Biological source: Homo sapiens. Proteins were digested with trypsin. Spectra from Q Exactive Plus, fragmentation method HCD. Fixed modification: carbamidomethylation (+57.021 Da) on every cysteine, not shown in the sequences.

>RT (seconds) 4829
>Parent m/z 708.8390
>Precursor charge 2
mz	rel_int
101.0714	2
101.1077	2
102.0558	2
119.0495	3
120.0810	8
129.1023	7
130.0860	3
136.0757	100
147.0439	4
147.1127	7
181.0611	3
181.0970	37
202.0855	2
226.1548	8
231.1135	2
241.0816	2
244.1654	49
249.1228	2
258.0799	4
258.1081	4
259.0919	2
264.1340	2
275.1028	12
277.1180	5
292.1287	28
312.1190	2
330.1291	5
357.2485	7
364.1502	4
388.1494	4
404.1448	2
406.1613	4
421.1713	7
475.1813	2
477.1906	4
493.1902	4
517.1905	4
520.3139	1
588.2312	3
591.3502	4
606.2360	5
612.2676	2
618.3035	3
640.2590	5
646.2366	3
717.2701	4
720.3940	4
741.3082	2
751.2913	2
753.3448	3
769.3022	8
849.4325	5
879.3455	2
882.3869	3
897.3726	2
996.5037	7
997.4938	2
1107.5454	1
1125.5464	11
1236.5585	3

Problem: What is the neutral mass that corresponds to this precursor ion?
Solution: The neutral mass is 1415.663 Da, from (m/z − 1.00728) × 2.

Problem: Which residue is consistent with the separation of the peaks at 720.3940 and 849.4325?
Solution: They sit 129.0385 apart, and that matches glutamate (E) (residue mass 129.0426).

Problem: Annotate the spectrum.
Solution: y1+ (147.1127); y2+ (244.1654); y3+ (357.2485); y4+ (520.3139); y5+ (591.3502); y6+ (720.3940); y7+ (849.4325); y8+ (996.5037); y9+ (1125.5464); b2+ (292.1287); b3+ (421.1713); y1-H2O+ (129.1023); y1-NH3+ (130.0860); y2-H2O+ (226.1548); y9-H2O+ (1107.5454); y10-H2O++ (618.3035); b2-NH3+ (275.1028); b3-NH3+ (404.1448); b7-H2O+ (879.3455); a2+ (264.1340); int. EE-H2O (241.0816); int. EF-CO (249.1228); int. QE (258.1081); int. EE (259.0919); int. EF (277.1180); int. EEA-H2O (312.1190); int. EEA (330.1291); int. EAY (364.1502); int. EFE-H2O (388.1494); int. EFE (406.1613); int. EEAY (493.1902); imm Q (101.0714); imm K (101.1077); imm E (102.0558); imm F (120.0810); imm Y (136.0757)

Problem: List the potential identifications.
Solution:
  YQEFEEAYIPK (prob. 0.99)

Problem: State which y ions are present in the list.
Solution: y1, y2, y3, y4, y5, y6, y7, y8 and y9.